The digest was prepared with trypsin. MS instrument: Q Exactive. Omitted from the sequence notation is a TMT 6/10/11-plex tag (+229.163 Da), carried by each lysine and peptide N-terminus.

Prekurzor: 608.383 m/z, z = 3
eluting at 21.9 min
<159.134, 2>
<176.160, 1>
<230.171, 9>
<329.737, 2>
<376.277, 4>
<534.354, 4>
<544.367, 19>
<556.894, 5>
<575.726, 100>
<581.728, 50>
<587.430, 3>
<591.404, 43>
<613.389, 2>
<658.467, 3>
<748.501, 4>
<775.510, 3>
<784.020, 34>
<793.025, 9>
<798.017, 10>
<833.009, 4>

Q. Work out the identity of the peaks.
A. 230.17 intact tag, 329.74 b2^2, 376.28 y1, 534.35 y6-H3PO4^2, 544.37 y3, 556.89 b4^2, 575.73 precursor-H3PO4^3, 587.43 b1, 591.40 b5-H3PO4^2, 613.39 y4-H3PO4, 658.47 b2

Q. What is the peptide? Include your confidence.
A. KAPKS(ph)PAK (confident, 99%)

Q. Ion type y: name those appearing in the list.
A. y1 and y3.

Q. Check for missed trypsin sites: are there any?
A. 2 altogether: after K1 and K4.

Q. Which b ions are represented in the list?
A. b1, b2 and b4.